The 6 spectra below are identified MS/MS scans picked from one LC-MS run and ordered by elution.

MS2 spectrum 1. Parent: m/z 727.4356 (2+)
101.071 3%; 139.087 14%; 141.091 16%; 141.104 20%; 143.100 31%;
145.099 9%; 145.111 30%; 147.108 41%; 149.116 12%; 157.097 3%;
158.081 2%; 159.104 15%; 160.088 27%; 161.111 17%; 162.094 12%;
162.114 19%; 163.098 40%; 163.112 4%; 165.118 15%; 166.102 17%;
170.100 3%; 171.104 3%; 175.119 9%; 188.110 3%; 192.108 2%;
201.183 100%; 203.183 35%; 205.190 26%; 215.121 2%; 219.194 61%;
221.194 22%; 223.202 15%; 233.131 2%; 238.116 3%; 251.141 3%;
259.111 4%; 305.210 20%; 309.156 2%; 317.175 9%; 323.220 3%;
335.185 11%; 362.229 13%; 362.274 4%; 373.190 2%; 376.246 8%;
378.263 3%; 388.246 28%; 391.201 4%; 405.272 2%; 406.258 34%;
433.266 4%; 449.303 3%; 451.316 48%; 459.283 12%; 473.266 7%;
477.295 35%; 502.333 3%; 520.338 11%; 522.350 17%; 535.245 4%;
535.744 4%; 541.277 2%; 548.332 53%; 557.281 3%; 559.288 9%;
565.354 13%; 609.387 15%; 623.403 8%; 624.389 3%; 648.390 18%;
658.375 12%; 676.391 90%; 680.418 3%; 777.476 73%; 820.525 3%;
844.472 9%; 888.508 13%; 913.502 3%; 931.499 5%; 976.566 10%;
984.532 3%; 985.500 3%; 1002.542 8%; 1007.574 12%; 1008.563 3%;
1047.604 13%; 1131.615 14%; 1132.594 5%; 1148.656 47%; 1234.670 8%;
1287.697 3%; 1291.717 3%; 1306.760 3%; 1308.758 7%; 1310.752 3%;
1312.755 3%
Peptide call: (+304.21)-TAAQPASAK(+304.21) via the M+1 peak
Match confidence: very high, 99%
Intensity explained: 36%
Annotation: 676.39 [b4]; 777.48 [y5]; 548.33 [b3]; 451.32 [y1]; 477.30 [b2]; 406.26 [b1]; 305.21 [whole tag]; 648.39 [a4]; 522.35 [y2]; 609.39 [y3]; 1047.60 [y8]; 888.51 [y6-NH3]; 459.28 [b2-H2O]; 658.38 [b4-H2O]; 520.34 [a3]; 976.57 [y7]; 844.47 [b6]; 1002.54 [b8]; 931.50 [b7]; 101.07 [Imm-Q]; 449.30 [a2]; 985.50 [b8-NH3]; 913.50 [b7-H2O]; 680.42 [y4]; 984.53 [b8-H2O]; 378.26 [a1]

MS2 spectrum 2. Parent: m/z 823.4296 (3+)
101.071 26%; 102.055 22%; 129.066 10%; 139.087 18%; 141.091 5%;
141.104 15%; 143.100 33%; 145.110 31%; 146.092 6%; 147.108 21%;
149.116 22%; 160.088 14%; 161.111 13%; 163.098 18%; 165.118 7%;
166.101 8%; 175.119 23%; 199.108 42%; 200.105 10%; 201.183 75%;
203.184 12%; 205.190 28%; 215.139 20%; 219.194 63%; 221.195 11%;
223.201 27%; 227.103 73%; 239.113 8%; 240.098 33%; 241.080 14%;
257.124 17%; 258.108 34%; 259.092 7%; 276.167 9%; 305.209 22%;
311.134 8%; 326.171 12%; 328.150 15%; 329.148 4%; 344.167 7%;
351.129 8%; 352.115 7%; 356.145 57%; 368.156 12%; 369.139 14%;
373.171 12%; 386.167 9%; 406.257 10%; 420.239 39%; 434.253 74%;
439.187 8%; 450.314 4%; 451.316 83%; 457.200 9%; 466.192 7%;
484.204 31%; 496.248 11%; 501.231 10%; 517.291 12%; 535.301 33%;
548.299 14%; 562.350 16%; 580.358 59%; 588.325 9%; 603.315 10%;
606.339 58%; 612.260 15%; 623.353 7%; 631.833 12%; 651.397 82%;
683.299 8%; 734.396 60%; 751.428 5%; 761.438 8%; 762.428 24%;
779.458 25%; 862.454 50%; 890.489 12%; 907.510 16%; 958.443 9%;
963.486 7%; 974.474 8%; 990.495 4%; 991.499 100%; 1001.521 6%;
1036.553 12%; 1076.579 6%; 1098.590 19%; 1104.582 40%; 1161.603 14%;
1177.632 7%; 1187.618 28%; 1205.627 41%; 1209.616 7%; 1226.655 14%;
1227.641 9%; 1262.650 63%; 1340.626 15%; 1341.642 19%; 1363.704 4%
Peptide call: (+304.21)-ETAQQELTPEEQQAEK(+304.21) via the M+1 peak
Match confidence: very high, 99%
Intensity explained: 64%
Annotation: 991.50 [b6]; 451.32 [y1]; 651.40 [y3]; 434.25 [b1]; 227.10 [int(PE)]; 1262.65 [y8]; 734.40 [b4]; 580.36 [y2]; 606.34 [b3]; 356.15 [int(PEE)]; 862.45 [b5]; 199.11 [int(TP)]; 1205.63 [b8]; 1104.58 [b7]; 258.11 [int(QE)]; 240.10 [int(QE-H2O)]; 535.30 [b2]; 484.20 [int(PEEQ)]; 1187.62 [b8-H2O]; 101.07 [Imm-Q]; 779.46 [y4]; 762.43 [y4-NH3]; 305.21 [whole tag]; 102.06 [Imm-E]; 215.14 [int(LT)]; 257.12 [int(QQ)]; 562.35 [y2-H2O]; 907.51 [y5]; 612.26 [int(PEEQQ)]; 328.15 [int(TPE)]; 241.08 [int(EE-H2O)]; 368.16 [int(QQE-H2O)]; 517.29 [b2-H2O]; 1036.55 [y6]; 890.49 [y5-NH3]; 631.83 [y8++]; 406.26 [a1]; 457.20 [int(AQQE)]; 588.33 [b3-H2O]; 386.17 [int(QQE)]; 761.44 [y4-H2O]; 974.47 [b6-NH3]; 683.30 [int(PEEQQA)]; 259.09 [int(EE)]; 1177.63 [a8]; 1076.58 [a7]; 1363.70 [y9]

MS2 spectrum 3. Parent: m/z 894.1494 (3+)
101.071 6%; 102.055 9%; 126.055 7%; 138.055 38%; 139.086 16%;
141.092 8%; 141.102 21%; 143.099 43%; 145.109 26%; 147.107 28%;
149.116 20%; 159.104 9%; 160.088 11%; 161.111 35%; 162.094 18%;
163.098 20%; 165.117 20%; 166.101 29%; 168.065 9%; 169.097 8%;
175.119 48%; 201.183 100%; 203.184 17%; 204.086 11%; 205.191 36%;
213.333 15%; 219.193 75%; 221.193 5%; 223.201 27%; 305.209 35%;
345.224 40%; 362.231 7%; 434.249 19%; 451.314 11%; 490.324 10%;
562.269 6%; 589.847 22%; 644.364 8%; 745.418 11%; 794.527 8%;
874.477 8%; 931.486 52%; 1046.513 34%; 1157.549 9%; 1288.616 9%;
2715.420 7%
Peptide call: (+304.21)-GK(+304.21)PATDITNQN(+0.98)GETALDVAR
Match confidence: high, 90%
Intensity explained: 27%
Annotation: 931.49 [y9]; 175.12 [y1]; 345.22 [y3]; 1046.51 [y10]; 589.85 [b6++]; 745.42 [y7]; 1157.55 [y11-NH3]; 102.06 [Imm-E]; 1288.62 [y12]; 644.36 [y6]; 874.48 [y8]; 794.53 [b2]; 362.23 [b1]; 101.07 [Imm-Q]

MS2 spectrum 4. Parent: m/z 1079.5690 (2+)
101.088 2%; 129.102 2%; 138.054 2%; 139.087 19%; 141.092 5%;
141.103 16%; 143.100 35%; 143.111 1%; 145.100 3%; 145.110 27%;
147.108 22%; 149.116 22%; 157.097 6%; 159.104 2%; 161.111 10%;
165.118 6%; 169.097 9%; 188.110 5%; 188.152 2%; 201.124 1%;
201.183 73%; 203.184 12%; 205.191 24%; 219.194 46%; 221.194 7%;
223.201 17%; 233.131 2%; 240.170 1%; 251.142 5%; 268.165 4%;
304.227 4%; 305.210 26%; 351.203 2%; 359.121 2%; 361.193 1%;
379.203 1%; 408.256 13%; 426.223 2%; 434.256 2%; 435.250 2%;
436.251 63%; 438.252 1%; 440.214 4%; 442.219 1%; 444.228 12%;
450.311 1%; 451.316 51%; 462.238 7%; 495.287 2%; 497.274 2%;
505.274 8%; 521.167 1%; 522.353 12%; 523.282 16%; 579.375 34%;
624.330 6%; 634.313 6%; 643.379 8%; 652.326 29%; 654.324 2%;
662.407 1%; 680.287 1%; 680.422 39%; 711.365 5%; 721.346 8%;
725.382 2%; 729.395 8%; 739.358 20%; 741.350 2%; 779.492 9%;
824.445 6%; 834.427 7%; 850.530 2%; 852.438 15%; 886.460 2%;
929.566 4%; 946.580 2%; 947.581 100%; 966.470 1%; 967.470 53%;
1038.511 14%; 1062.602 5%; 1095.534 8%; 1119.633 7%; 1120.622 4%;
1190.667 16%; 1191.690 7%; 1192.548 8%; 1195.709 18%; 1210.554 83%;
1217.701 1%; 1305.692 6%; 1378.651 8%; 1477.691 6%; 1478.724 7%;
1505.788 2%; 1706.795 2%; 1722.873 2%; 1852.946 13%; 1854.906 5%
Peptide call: (+304.21)-MSESLDAGDPAVTGAK(+304.21) via the M+1 peak
Match confidence: very high, 99%
Intensity explained: 60%
Annotation: 947.58 [y7]; 1210.55 [b9]; 436.25 [b1]; 967.47 [b6]; 451.32 [y1]; 680.42 [y4]; 579.38 [y3]; 652.33 [b3]; 305.21 [whole tag]; 739.36 [b4]; 523.28 [b2]; 141.10 [int(PA-CO)]; 1190.67 [y10]; 852.44 [b5]; 1038.51 [b7]; 408.26 [a1]; 522.35 [y2]; 169.10 [int(PA)]; 779.49 [y5]; 1192.55 [b9-H2O]; 1378.65 [b11]; 1095.53 [b8]; 505.27 [b2-H2O]; 721.35 [b4-H2O]; 1119.63 [y9]; 834.43 [b5-H2O]; 1477.69 [b12]; 634.31 [b3-H2O]; 824.45 [a5]; 624.33 [a3]; 1305.69 [y11]; 711.37 [a4]; 1062.60 [y8]; 929.57 [y7-H2O]; 268.17 [int(PAV)]; 497.27 [int(PAVTGA)]; 850.53 [y6]; 1706.80 [b15]; 1505.79 [y13]; 495.29 [a2]; 359.12 [int(DAGD)]; 201.12 [int(SL)]; 662.41 [y4-H2O]

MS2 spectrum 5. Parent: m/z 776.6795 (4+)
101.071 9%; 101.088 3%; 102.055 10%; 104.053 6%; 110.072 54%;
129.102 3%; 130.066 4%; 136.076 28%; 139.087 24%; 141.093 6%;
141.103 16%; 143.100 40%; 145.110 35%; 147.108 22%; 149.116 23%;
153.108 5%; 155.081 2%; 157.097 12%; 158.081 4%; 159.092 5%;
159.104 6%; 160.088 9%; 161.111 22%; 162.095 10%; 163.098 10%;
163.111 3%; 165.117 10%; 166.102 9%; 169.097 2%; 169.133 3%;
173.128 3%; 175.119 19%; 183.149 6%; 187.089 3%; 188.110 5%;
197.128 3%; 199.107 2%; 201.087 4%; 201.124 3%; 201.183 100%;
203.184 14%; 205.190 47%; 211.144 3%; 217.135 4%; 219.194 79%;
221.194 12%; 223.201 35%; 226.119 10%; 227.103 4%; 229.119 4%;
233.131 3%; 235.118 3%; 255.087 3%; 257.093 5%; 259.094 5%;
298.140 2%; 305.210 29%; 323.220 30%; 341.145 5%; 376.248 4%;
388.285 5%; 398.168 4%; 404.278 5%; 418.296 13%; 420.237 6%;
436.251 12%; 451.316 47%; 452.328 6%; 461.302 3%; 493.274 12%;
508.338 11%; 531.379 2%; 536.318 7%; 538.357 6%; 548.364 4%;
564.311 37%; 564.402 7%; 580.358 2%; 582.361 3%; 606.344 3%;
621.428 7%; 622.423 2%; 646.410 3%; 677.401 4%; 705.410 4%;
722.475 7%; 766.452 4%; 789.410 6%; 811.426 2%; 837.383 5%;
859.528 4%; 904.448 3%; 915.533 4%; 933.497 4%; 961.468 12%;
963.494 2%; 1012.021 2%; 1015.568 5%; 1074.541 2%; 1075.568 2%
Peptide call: (+304.21)-MGAPQN(+0.98)GLAEYLFDK(+304.21)HTLGK(+304.21)
Match confidence: very high, 98%
Intensity explained: 30%
Annotation: 110.07 [Imm-H]; 451.32 [y1]; 564.31 [b3]; 305.21 [whole tag]; 136.08 [Imm-Y]; 493.27 [b2]; 961.47 [b7]; 436.25 [b1]; 508.34 [y2]; 226.12 [int(GAP)]; 102.06 [Imm-E]; 101.07 [Imm-Q]; 621.43 [y3]; 536.32 [a3]; 722.48 [y4]; 789.41 [b5]; 104.05 [Imm-M]; 341.15 [int(PQN(+0.98))]; 1015.57 [y12++]; 915.53 [y10++]; 859.53 [y5]; 398.17 [int(PQN(+0.98)G)]; 677.40 [y12+++]; 904.45 [b6]; 646.41 [y6++]; 1074.54 [b8]

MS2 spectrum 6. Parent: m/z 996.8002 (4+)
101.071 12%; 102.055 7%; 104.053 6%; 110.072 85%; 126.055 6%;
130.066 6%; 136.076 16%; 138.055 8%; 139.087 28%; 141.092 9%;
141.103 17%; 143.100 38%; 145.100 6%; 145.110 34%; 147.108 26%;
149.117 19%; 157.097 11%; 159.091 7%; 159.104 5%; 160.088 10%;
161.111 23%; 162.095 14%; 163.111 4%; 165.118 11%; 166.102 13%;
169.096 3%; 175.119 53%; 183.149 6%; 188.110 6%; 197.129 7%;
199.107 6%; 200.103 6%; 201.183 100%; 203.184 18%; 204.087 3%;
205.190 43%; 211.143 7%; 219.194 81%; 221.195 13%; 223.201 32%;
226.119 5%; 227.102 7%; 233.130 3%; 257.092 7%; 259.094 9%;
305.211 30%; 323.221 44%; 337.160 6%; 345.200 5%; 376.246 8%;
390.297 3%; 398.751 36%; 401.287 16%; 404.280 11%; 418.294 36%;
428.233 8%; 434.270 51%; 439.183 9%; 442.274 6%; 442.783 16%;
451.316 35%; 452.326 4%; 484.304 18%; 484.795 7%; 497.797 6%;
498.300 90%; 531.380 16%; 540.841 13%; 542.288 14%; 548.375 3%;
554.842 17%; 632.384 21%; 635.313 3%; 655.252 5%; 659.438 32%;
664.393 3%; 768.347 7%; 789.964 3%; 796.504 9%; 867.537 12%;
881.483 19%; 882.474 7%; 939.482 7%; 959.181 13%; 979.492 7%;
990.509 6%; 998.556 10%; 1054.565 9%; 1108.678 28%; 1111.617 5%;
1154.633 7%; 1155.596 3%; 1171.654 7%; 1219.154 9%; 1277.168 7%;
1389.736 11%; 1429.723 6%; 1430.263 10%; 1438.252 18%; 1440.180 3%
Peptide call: (+304.21)-LIQHAQIPPEDSEIITNMAHLGVPIITDSTLRR via the M+1 peak
Match confidence: high, 85%
Close rivals: another sequence or form [very low, 15%]
Intensity explained: 40%
Annotation: 498.30 [b6++]; 110.07 [Imm-H]; 175.12 [y1]; 434.27 [b5++]; 398.75 [b4++]; 418.29 [b1]; 659.44 [b3]; 305.21 [whole tag]; 1108.68 [b7]; 632.38 [y5]; 881.48 [y16-H2O++]; 1438.25 [y26++]; 554.84 [b7++]; 531.38 [b2]; 959.18 [y26+++]; 101.07 [Imm-Q]; 867.54 [b5]; 1389.74 [y25++]; 796.50 [b4]; 439.18 [int(PPED)]; 1219.15 [y22++]; 102.06 [Imm-E]; 1429.72 [y26-NH3++]; 104.05 [Imm-M]; 337.16 [int(QHA)]; 655.25 [int(PPEDSE)]; 390.30 [a1]; 664.39 [y12++]

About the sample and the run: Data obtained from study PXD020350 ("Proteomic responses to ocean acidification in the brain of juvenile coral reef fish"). Source species: Acanthochromis polyacanthus. The study examines how elevated CO2 (short-term, long-term developmental and inter-generational exposure) affects the brain proteome of 5-week-old juvenile spiny damselfish whose parents were either behaviourally sensitive or tolerant to elevated CO2. Pools of three brains per treatment and parental phenotype were labelled with iTRAQ 8-plex, giving two experiments (two family lines) each mixing four CO2 treatments for two parental phenotypes. Sample details: material: whole brain; time: juvenile, 5 weeks old; extract: protein, tryptic peptides, SCX fractionated; mixed channels: control and elevated CO2 (short-term, long-term, inter-generational) for sensitive and tolerant parental phenotypes. The sample was digested using trypsin. Mass spectrometer: Q Exactive HF.